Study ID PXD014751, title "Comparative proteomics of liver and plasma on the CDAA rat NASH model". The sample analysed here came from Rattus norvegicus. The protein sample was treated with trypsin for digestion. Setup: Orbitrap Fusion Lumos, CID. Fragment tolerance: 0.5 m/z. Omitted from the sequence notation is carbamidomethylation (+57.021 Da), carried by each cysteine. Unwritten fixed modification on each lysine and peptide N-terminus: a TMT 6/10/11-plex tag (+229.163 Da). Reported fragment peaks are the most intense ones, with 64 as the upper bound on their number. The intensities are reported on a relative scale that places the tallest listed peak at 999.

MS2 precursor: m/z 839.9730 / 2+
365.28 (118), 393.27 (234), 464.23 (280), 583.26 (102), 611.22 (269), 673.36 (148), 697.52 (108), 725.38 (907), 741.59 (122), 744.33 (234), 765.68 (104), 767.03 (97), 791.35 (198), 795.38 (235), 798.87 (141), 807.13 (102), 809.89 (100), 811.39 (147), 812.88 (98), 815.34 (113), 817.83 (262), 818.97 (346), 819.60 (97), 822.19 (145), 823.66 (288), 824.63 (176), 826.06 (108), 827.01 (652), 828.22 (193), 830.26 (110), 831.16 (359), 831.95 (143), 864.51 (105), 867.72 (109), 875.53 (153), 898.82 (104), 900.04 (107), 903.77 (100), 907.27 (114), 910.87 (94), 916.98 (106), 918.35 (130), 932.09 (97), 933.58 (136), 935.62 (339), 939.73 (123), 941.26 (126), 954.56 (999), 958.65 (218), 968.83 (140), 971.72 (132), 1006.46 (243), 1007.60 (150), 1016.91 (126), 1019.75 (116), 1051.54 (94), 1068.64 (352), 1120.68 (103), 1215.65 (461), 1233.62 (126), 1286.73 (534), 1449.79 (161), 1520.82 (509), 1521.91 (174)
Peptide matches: {"YAFNPLAGGLLTGR": 0.99}
Matched intensity: 45%
Backbone bonds with an ion: 8 of 13
Protein: Aldo-keto reductase family 7 member A3 (Akr7a3, P38918)
Location: 191-204
Specificity: one end was not made by the enzyme
Residues the ladder does not order: P5-L6, L11-R14
Assignments:
365.28 118 a1+
393.27 234 b1+
464.23 280 b2+
583.26 102 a3+
611.22 269 b3+
673.36 148 y7+
697.52 108 ?
725.38 907 b4+
741.59 122 ?
744.33 234 y8+
765.68 104 ?
767.03 97 ?
791.35 198 ?
795.38 235 ?
798.87 141 ?
807.13 102 ?
809.89 100 ?
811.39 147 ?
812.88 98 ?
815.34 113 ?
817.83 262 ?
818.97 346 ?
819.60 97 ?
822.19 145 ?
823.66 288 ?
824.63 176 ?
826.06 108 ?
827.01 652 ?
828.22 193 ?
830.26 110 ?
831.16 359 p-H2O++
831.95 143 ?
864.51 105 ?
867.72 109 ?
875.53 153 ?
898.82 104 ?
900.04 107 ?
903.77 100 ?
907.27 114 ?
910.87 94 ?
916.98 106 ?
918.35 130 ?
932.09 97 ?
933.58 136 ?
935.62 339 b6+
939.73 123 ?
941.26 126 ?
954.56 999 y10+
958.65 218 ?
968.83 140 ?
971.72 132 ?
1006.46 243 b7+
1007.60 150 b7+ iso1
1016.91 126 ?
1019.75 116 ?
1051.54 94 y11-NH3+
1068.64 352 y11+
1120.68 103 b9+
1215.65 461 y12+
1233.62 126 b10+
1286.73 534 y13+
1449.79 161 ?
1520.82 509 ?
1521.91 174 ?